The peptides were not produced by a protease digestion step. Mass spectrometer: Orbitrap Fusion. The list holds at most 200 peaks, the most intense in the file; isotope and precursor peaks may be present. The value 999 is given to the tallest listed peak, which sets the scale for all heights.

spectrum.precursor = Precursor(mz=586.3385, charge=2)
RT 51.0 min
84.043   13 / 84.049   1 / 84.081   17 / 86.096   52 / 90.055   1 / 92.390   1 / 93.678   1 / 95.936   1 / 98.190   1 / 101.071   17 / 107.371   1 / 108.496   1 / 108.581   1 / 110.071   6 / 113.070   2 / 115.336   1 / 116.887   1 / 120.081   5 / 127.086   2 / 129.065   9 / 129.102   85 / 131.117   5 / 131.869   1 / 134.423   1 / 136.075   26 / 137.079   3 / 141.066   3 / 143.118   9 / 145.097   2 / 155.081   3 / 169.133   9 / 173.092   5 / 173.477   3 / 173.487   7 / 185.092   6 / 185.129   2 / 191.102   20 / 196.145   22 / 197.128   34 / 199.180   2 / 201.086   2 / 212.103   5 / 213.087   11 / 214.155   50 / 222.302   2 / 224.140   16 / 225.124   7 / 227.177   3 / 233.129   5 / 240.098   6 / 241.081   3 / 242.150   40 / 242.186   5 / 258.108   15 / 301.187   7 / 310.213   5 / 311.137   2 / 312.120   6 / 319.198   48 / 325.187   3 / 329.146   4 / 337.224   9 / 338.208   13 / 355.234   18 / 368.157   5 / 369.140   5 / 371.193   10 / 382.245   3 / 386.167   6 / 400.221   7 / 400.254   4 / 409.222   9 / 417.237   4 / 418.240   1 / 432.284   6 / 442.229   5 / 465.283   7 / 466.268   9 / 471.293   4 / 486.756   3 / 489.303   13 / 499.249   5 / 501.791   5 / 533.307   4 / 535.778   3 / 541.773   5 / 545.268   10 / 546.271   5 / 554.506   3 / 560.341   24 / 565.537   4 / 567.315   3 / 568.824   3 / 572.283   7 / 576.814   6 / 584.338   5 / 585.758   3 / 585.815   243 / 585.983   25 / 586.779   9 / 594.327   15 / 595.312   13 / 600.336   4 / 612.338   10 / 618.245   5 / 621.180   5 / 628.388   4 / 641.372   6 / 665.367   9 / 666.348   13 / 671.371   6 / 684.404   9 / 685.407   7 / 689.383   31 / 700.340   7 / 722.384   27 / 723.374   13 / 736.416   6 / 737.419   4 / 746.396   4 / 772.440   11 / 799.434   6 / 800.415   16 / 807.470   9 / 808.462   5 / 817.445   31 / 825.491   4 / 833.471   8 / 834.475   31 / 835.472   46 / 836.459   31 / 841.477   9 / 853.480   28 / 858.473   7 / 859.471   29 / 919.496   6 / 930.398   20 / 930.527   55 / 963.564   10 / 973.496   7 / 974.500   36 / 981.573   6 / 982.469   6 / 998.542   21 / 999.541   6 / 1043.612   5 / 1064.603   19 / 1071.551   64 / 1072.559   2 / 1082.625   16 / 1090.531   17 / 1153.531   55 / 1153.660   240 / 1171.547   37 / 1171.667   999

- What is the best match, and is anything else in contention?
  {"QLLQEAGIKTA": "99%"}

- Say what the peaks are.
  1171.667	prec
930.527	y9
86.096	immonium L/I
214.155	a2
319.198	y3
835.472	b8-18
242.150	b2
817.445	y8
689.383	y7
836.459	b8-17
853.480	b8
722.384	b7-18
560.341	y6
191.102	y2
1064.603	b10-18
355.234	b3
84.081	immonium K-17
101.071	a1
224.140	b2-18
1082.625	b10
800.415	y8-17
258.108	internal-EAG
594.327	b5-18
723.374	b7-17
595.312	b5-17
489.303	y5
666.348	b6-17
338.208	b3-17
963.564	b9-18
371.193	internal-LQE
612.338	b5
665.367	b6-18
466.268	b4-17
409.222	y8^2+
337.224	b3-18
465.283	b4-18
225.124	b2-17
400.221	y8-18^2+
301.187	y3-18
671.371	y7-18
799.434	y8-18
386.167	internal-QEAG
432.284	y4
240.098	internal-EAG-18
981.573	b9
173.092	y2-18
1043.612	y10
584.338	a5
442.229	internal-LQEA
329.146	internal-QEA
471.293	y5-18
400.254	internal-GIKT
311.137	internal-QEA-18
90.055	y1